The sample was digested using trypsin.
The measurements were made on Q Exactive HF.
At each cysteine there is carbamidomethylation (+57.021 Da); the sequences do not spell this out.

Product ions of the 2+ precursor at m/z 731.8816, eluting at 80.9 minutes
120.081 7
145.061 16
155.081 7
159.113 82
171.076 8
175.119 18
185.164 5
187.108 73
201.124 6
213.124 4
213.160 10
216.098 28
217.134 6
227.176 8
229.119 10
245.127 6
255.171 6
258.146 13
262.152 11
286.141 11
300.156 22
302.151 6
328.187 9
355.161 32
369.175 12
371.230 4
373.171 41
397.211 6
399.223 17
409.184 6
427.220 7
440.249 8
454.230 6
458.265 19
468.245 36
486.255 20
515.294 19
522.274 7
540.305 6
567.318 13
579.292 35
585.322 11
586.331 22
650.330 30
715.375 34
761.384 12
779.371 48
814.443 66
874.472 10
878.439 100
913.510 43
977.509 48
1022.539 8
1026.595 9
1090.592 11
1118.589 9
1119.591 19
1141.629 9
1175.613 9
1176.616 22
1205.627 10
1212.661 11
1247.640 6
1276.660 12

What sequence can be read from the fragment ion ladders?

Precursor m/z 731.8816, charge 2+, neutral mass 1461.749 Da.

The y ladder begins at 19.018 (water plus a proton) and is read from the C-terminus:
y1 175.119: +156.101 = R
y2 262.152: +87.033 = S
y3 409.184: +147.032 = M(+15.99)
y4 522.274: +113.090 = L/I
y5 579.292: +57.018 = G
y6 650.330: +71.038 = A
y7 779.371: +129.041 = E
y8 878.439: +99.068 = V
y9 977.509: +99.070 = V
y10 1090.592: +113.083 = L/I
y11 1205.627: +115.035 = D
y12 1276.660: +71.033 = A
From the last y ion up to MH+: 186.10 = possibly W, or S + V

Starting from a proton (1.007), the b series reads from the N-terminus:
b2 187.108: +186.101 = possibly S + V
b3 258.146: +71.038 = A
b4 373.171: +115.025 = D
b5 486.255: +113.084 = L/I
b6 585.322: +99.067 = V

Sequence with mass gaps: <186.101>ADLVVEAGLM[Oxidation]SR. Leu and Ile weigh the same, so both are written L.

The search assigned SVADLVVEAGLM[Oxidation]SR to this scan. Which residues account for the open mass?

The gap of 186.101 is SV, calculated 186.100.
Calculated mass 1461.750 Da; observed 1461.749 Da.

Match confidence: very high
Annotated peaks: 159.113 is a2, 175.119 is y1, 185.164 is internal LV-28, 187.108 is b2, 201.124 is internal DL-28, 213.160 is internal LV, 229.119 is internal DL, 245.127 is y2-17, 258.146 is b3, 262.152 is y2, 286.141 is internal VAD, 300.156 is internal ADL, 328.187 is internal DLV, 355.161 is b4-18, 373.171 is b4, 399.223 is internal VADL, 409.184 is y3, 468.245 is b5-18, 486.255 is b5, 515.294 is y5-64, 522.274 is y4, 567.318 is b6-18, 579.292 is y5, 585.322 is b6, 586.331 is y6-64, 650.330 is y6, 715.375 is y7-64, 779.371 is y7, 814.443 is y8-64, 878.439 is y8, 913.510 is y9-64, 977.509 is y9, 1026.595 is y10-64, 1090.592 is y10, 1141.629 is y11-64, 1205.627 is y11, 1212.661 is y12-64, 1276.660 is y12